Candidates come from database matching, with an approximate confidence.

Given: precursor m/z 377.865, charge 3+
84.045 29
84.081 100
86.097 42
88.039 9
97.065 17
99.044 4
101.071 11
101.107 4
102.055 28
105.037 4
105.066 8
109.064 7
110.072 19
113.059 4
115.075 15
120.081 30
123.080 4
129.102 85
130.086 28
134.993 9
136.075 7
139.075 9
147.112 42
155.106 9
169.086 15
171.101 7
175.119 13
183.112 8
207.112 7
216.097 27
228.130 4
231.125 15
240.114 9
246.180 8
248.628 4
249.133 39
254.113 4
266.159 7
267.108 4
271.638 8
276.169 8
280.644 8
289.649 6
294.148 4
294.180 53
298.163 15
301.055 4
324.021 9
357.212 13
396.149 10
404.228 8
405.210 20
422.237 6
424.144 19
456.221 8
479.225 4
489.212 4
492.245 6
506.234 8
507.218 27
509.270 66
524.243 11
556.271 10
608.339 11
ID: KHEEVSQFK
Assignment confidence: firm
Modifications: none
Chemical formula: C50H78N14O16
Matched intensity: 64%
Residues the ladder does not order: K1-H2
Assigned peaks: imm. E-H2O = 84.045; imm. K-NH3 = 84.081; imm. Q = 101.071; a1 = 101.107; imm. E = 102.055; imm. H = 110.072; imm. F = 120.081; y1-H2O = 129.102; y1-NH3 = 130.086; y1 = 147.112; b2-NH3 = 249.133; b4-NH3²⁺ = 254.113; b2 = 266.159; y2-H2O = 276.169; y2 = 294.180; internal-HEE = 396.149; y3-H2O = 404.228; y3-NH3 = 405.210; y3 = 422.237; y4-NH3 = 492.245; b4-H2O = 506.234; b4-NH3 = 507.218; y4 = 509.270; b4 = 524.243; y5 = 608.339

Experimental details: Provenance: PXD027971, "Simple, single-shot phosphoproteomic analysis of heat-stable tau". Organisms in this study: Macaca mulatta and Rattus norvegicus. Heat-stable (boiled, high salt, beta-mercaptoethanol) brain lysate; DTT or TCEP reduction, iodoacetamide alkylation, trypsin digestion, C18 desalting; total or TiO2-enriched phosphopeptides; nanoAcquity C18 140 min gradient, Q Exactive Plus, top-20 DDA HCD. Recorded for this sample: material: dorsolateral prefrontal cortex; time: 28.6 years of age; age group: aged; extract: heat-stable fraction, total lysate (unenriched). The sample was digested using trypsin.